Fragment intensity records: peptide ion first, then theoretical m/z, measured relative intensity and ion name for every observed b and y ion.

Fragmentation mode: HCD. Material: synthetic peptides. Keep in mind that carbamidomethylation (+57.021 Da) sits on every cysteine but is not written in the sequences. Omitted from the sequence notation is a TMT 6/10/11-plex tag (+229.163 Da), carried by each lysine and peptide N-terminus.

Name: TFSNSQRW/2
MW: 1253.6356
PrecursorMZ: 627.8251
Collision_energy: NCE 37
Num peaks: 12
205.097 340 y1
331.218 669 b1
361.198 160 y2
478.286 579 b2
525.780 490 b7++
565.318 619 b3
679.361 999 b4
690.332 170 y5
766.393 699 b5
777.364 370 y6
894.452 589 b6
924.432 609 y7

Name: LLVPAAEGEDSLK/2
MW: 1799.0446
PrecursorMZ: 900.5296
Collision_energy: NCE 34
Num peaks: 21
343.254 410 b1
376.276 250 y1
456.338 979 b2
489.360 90 y2
555.407 939 b3
576.392 360 y3
623.330 50 y10++
691.419 100 y4
723.497 60 b5
794.534 40 b6
820.461 30 y5
877.483 160 y6
923.576 50 b7
1006.525 80 y7
1077.562 110 y8
1109.640 10 b9
1148.600 70 y9
1224.667 50 b10
1245.652 999 y10
1344.721 130 y11
1457.805 90 y12

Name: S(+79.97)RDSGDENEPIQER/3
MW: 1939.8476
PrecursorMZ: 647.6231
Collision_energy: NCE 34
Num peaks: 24
175.119 599 y1
277.138 60 b2++
304.162 120 y2
321.682 420 y5++
334.652 310 b3++
378.168 100 b4++
432.220 240 y3
464.192 779 b6++
528.713 260 b7++
545.304 160 y4
585.735 300 b8++
637.286 30 y11++
650.256 999 b9++
668.297 20 b3
698.783 60 b10++
755.329 110 b4
771.400 220 y6
772.850 80 y13++
819.354 70 b12++
883.875 50 b13++
885.442 250 y7
1014.485 420 y8
1186.533 30 y10
1273.566 120 y11

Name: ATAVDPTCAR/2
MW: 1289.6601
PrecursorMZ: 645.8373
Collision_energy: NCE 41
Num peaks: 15
175.119 310 y1
246.156 50 y2
301.207 170 b1
402.255 110 b2
406.187 20 y3
473.292 180 b3
507.234 10 y4
572.361 110 b4
604.287 999 y5
687.387 470 b5
719.314 20 y6
885.488 20 b7
889.420 20 y8
990.467 30 y9
1116.556 20 b9

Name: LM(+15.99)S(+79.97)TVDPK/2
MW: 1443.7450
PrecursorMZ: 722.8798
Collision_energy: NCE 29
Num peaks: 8
343.254 60 b1
376.276 40 y1
473.328 999 y2
490.290 30 b2
588.355 30 y3
687.424 20 y4
788.472 30 y5
972.431 150 b6

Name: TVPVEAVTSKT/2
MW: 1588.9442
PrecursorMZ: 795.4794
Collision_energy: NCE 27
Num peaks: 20
120.066 10 y1
331.218 220 b1
430.286 739 b2
477.323 50 y2
564.355 70 y3
580.840 20 y9++
626.407 50 b4
630.374 20 y10++
665.403 150 y4
735.950 509 b10++
755.450 120 b5
764.472 290 y5
826.487 60 b6
835.509 150 y6
925.556 90 b7
964.551 90 y7
1026.603 40 b8
1063.620 30 y8
1160.672 999 y9
1259.741 120 y10

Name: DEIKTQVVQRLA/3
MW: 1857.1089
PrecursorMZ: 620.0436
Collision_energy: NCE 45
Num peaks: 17
203.139 140 y2
359.240 150 y3
472.794 300 b4++
487.299 190 y4
523.318 230 b5++
586.367 170 y5
587.348 999 b6++
636.404 90 y9++
636.882 370 b7++
685.436 100 y6
686.416 170 b8++
750.445 90 b9++
813.494 90 y7
914.542 110 y8
1045.629 10 b5
1173.688 20 b6
1272.756 10 b7

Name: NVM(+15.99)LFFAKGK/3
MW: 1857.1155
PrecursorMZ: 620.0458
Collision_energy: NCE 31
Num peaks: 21
344.213 999 b1
376.276 430 y1
395.781 531 y3++
431.300 721 y4++
433.297 974 y2
443.282 847 b2
504.834 847 y5++
578.368 809 y6++
590.317 316 b3
634.910 746 y7++
703.401 430 b4
708.428 506 y8++
713.420 594 b8++
741.931 177 b9++
757.962 493 y9++
790.555 291 y3
861.592 430 y4
1008.661 392 y5
1068.575 126 b7
1155.729 164 y6
1482.854 89 b9

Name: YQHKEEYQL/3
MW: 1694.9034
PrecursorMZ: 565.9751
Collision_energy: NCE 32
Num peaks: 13
132.102 120 y1
260.160 120 y2
329.679 140 b3++
393.234 60 b1
423.224 40 y3
508.308 519 b4++
521.292 200 b2
572.829 320 b5++
588.317 20 y7++
637.351 999 b6++
658.351 20 b3
718.882 679 b7++
782.912 200 b8++